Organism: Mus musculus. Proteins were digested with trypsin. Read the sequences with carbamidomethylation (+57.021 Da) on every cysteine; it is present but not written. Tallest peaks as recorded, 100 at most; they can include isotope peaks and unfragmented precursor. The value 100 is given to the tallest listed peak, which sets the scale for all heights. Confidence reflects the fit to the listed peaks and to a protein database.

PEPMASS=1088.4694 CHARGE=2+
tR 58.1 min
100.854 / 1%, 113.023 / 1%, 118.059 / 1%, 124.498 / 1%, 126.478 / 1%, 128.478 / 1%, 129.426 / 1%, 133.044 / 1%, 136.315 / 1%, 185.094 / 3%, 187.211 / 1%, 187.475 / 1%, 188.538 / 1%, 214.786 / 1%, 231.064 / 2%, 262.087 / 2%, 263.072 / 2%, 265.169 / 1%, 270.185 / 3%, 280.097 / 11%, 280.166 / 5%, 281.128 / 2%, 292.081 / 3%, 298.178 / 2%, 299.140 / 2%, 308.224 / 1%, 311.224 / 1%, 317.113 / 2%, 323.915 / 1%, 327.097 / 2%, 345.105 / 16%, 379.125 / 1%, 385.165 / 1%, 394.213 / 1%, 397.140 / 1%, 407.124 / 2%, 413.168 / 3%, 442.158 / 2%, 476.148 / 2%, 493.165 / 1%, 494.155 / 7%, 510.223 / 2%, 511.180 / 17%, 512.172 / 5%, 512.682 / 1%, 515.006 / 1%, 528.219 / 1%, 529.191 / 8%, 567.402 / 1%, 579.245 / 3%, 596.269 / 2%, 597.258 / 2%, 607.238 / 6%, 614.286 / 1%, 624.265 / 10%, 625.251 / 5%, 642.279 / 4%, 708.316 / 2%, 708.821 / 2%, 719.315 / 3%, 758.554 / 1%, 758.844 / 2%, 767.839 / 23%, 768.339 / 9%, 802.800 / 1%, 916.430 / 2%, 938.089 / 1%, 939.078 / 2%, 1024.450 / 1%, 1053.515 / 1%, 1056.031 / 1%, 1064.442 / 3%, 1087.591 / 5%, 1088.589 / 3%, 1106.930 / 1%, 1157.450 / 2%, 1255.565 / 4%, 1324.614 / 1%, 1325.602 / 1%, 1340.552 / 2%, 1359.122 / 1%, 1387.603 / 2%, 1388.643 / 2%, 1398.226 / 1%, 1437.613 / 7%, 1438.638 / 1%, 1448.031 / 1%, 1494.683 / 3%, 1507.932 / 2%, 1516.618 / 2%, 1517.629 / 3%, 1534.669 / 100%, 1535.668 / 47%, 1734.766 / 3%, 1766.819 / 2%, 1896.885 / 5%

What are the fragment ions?
280.097 y2 +CT, 1064.442 y9, 597.258 y10^2 +E, 1340.552 y11 +F, 1437.613 y12 +P, 719.315 y12^2, 1534.669 y13 +P, 767.839 y13^2, 1734.766 y15 +SL, 916.430 y16^2 +P, 231.064 b2 +DD, 345.105 b3 +N, 442.158 b4 +P, 529.191 b5 +S, 642.279 b6 +L, 1494.683 b13, 1896.885 b17, 262.087 y2-18, 1517.629 y13-17, 758.844 y13-18^2, 327.097 b3-18, 511.180 b5-18, 512.172 b5-17, 624.265 b6-18, 625.251 b6-17, 317.113 a3, 185.094 int. PS, 280.166 int. PSL-18, 292.081 int. MC, 298.178 int. PSL, 133.044 immonium C(cam), 768.339 y13^2 M+1, 1535.668 y13 M+1

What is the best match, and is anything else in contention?
DDNPSLPPFERPEAEAMCT
Match probability: 99%

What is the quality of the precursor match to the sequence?
That is an error of -0.3 ppm, since the calculated m/z is 1088.4697.

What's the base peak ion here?
At m/z 1534.669: y13, corresponding to the last 13 residues (PPFERPEAEAMCT), charge 1+.